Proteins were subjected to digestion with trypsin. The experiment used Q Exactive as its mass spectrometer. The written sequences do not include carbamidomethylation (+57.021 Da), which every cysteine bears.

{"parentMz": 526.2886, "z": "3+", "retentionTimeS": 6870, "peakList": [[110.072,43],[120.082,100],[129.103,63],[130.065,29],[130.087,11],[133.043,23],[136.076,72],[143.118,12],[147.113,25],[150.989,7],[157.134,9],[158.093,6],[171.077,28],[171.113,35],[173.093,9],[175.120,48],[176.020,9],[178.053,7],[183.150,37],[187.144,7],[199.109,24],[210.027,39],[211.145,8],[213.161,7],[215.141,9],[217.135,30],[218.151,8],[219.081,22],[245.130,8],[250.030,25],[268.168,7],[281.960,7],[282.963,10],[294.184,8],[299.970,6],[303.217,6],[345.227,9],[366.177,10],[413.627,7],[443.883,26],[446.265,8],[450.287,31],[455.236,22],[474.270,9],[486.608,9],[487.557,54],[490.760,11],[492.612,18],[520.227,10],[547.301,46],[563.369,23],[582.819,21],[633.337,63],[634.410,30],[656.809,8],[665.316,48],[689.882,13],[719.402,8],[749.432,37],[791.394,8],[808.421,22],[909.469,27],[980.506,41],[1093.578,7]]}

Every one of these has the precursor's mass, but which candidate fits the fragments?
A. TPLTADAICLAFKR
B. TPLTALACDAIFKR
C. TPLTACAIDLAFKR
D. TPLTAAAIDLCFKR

(B)
Matches (b and y ions) = 10 for A, 16 for B, 11 for C and 9 for D.

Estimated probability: 99%
Peak annotations: 120.082: imm(F), 133.043: imm(C(cam)), 158.093: y1-NH3, 171.113: a2, 173.093: int TA, 175.120: y1, 183.150: int PL-CO, 187.144: int LT-CO, 199.109: b2, 211.145: int PL, 215.141: int LT, 217.135: y3-NH3++, 294.184: b3-H2O, 303.217: y2, 450.287: y3, 455.236: y7++, 490.760: y8++, 492.612: y13+++, 547.301: y9++, 563.369: y4, 582.819: y10++, 633.337: y11++, 634.410: y5, 689.882: y12++, 749.432: y6, 909.469: y7, 980.506: y8, 1093.578: y9